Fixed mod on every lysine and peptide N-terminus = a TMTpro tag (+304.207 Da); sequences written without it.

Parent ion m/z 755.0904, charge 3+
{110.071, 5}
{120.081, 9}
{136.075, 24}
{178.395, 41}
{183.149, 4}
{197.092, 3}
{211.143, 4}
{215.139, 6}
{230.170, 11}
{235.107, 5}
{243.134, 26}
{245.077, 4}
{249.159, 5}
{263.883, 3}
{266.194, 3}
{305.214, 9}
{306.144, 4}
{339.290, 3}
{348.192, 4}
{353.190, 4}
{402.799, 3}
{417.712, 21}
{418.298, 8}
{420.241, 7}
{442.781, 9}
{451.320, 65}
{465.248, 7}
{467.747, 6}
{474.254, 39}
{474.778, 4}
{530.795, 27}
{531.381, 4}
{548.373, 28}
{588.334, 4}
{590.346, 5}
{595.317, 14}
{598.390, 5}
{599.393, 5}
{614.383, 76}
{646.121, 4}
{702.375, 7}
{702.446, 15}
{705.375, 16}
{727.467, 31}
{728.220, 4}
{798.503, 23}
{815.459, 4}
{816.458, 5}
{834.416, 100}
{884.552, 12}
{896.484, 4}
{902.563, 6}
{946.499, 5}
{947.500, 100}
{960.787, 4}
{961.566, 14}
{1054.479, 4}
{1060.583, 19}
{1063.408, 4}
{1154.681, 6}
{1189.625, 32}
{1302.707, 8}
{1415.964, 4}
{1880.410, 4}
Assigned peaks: 136.075 [immonium Y], 215.139 [int(EL-CO)], 235.107 [int(YA)], 243.134 [int(EL)], 245.077 [int(DE)], 305.214 [whole tag], 348.192 [int(LYA)], 451.320 [y1], 590.346 [b3], 614.383 [y2], 705.375 [b4], 727.467 [y3], 798.503 [y4], 834.416 [b5], 947.500 [b6], 961.566 [y5], 1060.583 [b7], 1189.625 [b8], 1302.707 [b9]
Sequence: PSTDELLELYALYK
Probability correct: 90%
PTMs: only the fixed ones | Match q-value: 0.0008 | Protein's organism: Saccharomyces cerevisiae | Neutral mass: 2262.249 Da | Stretches of unproven order: P1-T3

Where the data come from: The sample was taken from Saccharomyces cerevisiae. The study profiles proteome and phosphoproteome changes during S-phase progression and mitotic arrest in budding yeast. Triplicate cultures were synchronized in G1 with alpha factor and released into fresh medium (harvested at 30 and 40 min, early and late S-phase) or into nocodazole (harvested at 90 min, mitotic arrest). Samples were multiplexed with TMT isobaric tags. The digestion used trypsin. Fragmented using HCD.